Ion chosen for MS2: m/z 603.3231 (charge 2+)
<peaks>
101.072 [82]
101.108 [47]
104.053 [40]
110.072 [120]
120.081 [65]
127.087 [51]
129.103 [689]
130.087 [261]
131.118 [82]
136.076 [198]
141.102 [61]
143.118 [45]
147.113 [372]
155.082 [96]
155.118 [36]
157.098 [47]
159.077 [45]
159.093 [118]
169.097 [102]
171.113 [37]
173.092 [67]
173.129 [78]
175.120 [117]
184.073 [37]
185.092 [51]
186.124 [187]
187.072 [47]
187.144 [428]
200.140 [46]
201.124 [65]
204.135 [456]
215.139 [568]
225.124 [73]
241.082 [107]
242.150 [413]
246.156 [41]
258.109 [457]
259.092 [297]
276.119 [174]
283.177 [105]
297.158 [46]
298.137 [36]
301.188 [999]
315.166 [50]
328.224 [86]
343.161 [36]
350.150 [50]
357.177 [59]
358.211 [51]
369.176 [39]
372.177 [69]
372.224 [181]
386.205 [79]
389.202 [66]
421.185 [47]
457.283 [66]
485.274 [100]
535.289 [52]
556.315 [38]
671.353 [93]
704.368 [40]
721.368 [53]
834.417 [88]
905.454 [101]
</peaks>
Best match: KGEAVWYAPGK 90%
PTMs: none
Calculated mass: 1204.6241 Da
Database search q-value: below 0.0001
From protein: NADP-specific glutamate dehydrogenase (gdh, P00369)
Precursor neutral mass: 1204.632 Da
Residues whose order the peaks leave open: K1-G2
Fragment matches: y3 (301.188) | y1-H2O (129.103) | int(GEA) (258.109) | y2 (204.135) | y1 (147.113) | y1-NH3 (130.087) | imm Y (136.076) | b2 (186.124) | y4 (372.224) | imm W (159.093) | y3-H2O (283.177) | b2-NH3 (169.097) | b8 (905.454) | b5 (485.274) | int(PG) (155.082) | b6 (671.353) | b7 (834.417) | b4 (386.205) | int(GEAV) (357.177) | y6 (721.368) | y5 (535.289) | a4 (358.211) | int(PG-CO) (127.087) | b3 (315.166) | int(WY) (350.150) | a1 (101.108) | int(GE) (187.072) | int(WYA) (421.185) | b3-H2O (297.158) | int(AV-CO) (143.118) | int(GE-CO) (159.077) | b4-NH3 (369.176) | int(AV) (171.113) | b3-NH3 (298.137)

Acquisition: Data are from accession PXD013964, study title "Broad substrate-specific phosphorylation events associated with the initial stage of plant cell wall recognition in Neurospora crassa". The sample was taken from Neurospora crassa. Sample conditions: strain: FGSC 2489; genotype: wild type; medium: Vogel's salts, pre-grown on 2% sucrose; treatment: D-galacturonic acid + L-rhamnose; dose: 1 mM each; time: 2 minute. Protein digestion was performed with trypsin. MS instrument: Q Exactive.